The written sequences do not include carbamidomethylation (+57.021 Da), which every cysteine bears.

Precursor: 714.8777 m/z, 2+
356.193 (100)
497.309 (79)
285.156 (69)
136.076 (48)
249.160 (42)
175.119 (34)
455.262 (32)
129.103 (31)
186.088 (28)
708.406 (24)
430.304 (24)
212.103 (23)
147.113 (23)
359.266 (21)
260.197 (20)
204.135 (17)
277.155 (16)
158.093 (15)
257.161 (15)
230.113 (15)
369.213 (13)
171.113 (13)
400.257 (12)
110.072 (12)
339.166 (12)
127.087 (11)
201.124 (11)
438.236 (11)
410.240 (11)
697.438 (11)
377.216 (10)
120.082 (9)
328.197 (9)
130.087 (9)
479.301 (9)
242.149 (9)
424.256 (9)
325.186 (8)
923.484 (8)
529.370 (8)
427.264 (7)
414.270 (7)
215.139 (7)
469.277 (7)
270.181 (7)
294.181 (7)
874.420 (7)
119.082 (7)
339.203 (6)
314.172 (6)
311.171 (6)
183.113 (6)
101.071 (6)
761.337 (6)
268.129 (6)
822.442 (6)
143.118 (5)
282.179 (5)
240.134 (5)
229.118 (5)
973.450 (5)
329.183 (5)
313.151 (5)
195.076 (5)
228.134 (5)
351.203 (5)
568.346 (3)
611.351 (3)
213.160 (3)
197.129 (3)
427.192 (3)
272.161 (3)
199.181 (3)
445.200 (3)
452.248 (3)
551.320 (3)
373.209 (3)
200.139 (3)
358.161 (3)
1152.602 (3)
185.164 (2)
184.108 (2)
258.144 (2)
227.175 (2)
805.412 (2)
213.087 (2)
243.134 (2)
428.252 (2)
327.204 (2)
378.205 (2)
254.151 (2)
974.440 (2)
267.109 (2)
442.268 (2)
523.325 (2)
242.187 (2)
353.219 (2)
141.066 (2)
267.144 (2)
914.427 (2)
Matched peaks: [(497.309, "y5"), (136.076, "Y immonium"), (249.160, "a2"), (129.103, "y1-H2O"), (708.406, "y7"), (147.113, "y1"), (204.135, "y2"), (277.155, "b2"), (400.257, "y4"), (130.087, "y1-NH3"), (294.181, "PPV internal"), (101.071, "Q immonium"), (822.442, "y8"), (313.151, "TNP internal"), (351.203, "PPVG internal"), (611.351, "y6"), (427.192, "TNPN internal"), (1152.602, "y11"), (378.205, "b3"), (254.151, "PVG internal")]
Likeliest peptide: YLTQTNPNPPVGK
Reliability: confident
Could also be: -
Chemical formula: C64H101N17O20
Calculated monoisotopic mass: 1427.7409 Da
Precursor error: -0.0 ppm
Explained intensity: 31%
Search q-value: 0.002
From protein: Protein arg-6, mitochondrial (arg-6, P54898)
Taxon: Neurospora crassa
Precursor neutral mass: 1427.741 Da
Termini: one end was not made by the enzyme

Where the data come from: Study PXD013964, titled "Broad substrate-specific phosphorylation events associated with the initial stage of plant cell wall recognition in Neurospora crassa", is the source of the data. Biological source: Neurospora crassa. Proteolytic enzyme: trypsin. Measured on Q Exactive.